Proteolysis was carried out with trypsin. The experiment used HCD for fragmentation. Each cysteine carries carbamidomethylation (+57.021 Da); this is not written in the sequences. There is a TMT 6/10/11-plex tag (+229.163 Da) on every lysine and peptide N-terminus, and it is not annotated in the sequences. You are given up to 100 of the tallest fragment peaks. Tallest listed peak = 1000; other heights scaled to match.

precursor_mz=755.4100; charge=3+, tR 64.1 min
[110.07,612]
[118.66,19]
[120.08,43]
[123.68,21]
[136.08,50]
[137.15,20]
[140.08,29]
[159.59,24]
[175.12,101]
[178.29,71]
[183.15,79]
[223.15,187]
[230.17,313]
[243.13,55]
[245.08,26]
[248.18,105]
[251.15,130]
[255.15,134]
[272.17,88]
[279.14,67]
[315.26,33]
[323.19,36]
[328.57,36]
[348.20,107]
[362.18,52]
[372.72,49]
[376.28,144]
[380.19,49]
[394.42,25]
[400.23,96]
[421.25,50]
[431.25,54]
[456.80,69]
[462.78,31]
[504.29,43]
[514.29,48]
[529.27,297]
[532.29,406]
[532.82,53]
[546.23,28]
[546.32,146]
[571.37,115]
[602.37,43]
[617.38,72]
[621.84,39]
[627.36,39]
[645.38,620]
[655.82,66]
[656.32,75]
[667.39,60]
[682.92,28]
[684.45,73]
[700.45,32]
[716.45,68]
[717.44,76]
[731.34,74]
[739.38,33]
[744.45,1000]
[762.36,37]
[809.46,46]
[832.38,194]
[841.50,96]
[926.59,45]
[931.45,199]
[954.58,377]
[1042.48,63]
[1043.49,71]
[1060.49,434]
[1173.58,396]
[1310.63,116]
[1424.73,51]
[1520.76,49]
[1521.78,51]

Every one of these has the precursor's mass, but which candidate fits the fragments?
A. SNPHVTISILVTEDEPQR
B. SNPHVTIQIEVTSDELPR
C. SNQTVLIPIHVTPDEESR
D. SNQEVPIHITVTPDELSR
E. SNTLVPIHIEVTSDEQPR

The peptide is SNTLVPIHIEVTSDEQPR (E). Matched b and y ions by option: 4 for A, 4 for B, 2 for C, 2 for D and 20 for E.

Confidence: 0.99
Assigned peaks: 175.12 y1 | 272.17 y2 | 400.23 y3 | 529.27 y4 | 731.34 y6 | 832.38 y7 | 931.45 y8 | 1060.49 y9 | 1173.58 y10 | 1310.63 y11 | 655.82 y11^2 | 1520.76 y13 | 431.25 b2 | 532.29 b3 | 645.38 b4 | 744.45 b5 | 841.50 b6 | 954.58 b7 | 546.32 b8^2 | 667.39 b10^2 | 255.15 y2-17 | 1042.48 y9-18 | 504.29 a3 | 617.38 a4 | 716.45 a5 | 926.59 a7 | 223.15 int IH-28 | 243.13 int IE | 245.08 int DE | 251.15 int IH | 348.20 int PIH | 362.18 int HIE-18 | 380.19 int HIE | 110.07 H immonium | 230.17 intact tag | 656.32 y11^2 iso1 | 1043.49 y9-18 iso1